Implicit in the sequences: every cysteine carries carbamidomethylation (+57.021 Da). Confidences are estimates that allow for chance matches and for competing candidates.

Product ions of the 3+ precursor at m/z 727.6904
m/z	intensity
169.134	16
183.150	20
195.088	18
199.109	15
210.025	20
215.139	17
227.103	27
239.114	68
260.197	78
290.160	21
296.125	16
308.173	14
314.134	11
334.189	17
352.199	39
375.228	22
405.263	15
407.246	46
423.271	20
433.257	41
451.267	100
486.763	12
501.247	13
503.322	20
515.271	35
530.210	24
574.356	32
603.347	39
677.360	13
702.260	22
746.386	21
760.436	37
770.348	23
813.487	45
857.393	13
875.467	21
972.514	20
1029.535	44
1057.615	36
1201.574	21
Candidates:
1. HTIVPESTDGN(deam)GPDWAKDLK, 90%
2. HTIVPESTDGNGPDWAKDLK at M+1, 5%
Chemical formula: C95H145N25O34 | Calculated monoisotopic mass: 2180.0386 Da | Precursor mass error: +4.9 ppm | Share of listed intensity explained: 71% | Backbone bonds with an ion: 13 of 19 | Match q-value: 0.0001 | Order not shown by the fragments: H1-T2, P5-E6, S7-D9, G10-N11, L19-K20
Peak identities under the best match:
169.134	16	?
183.150	20	?
195.088	18	?
199.109	15	int(PE-CO)
210.025	20	?
215.139	17	int(TI)
227.103	27	int(PE)
239.114	68	b2
260.197	78	y2
290.160	21	?
296.125	16	int(PES-H2O)
308.173	14	?
314.134	11	int(PES)
334.189	17	b3-H2O
352.199	39	b3
375.228	22	y3
405.263	15	?
407.246	46	?
423.271	20	a4
433.257	41	b4-H2O
451.267	100	b4
486.763	12	y8 2+
501.247	13	int(DWAK)
503.322	20	y4
515.271	35	y9 2+
530.210	24	int(PESTD)
574.356	32	y5
603.347	39	?
677.360	13	b6
702.260	22	?
746.386	21	b7-H2O
760.436	37	y6
770.348	23	?
813.487	45	?
857.393	13	y16-NH3 2+
875.467	21	y7
972.514	20	y8
1029.535	44	y9
1057.615	36	?
1201.574	21	y11

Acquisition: The material is from Salmo salar. Sample details: material: blood plasma. Protease for the digest: trypsin. For these measurements the instrument was Q Exactive.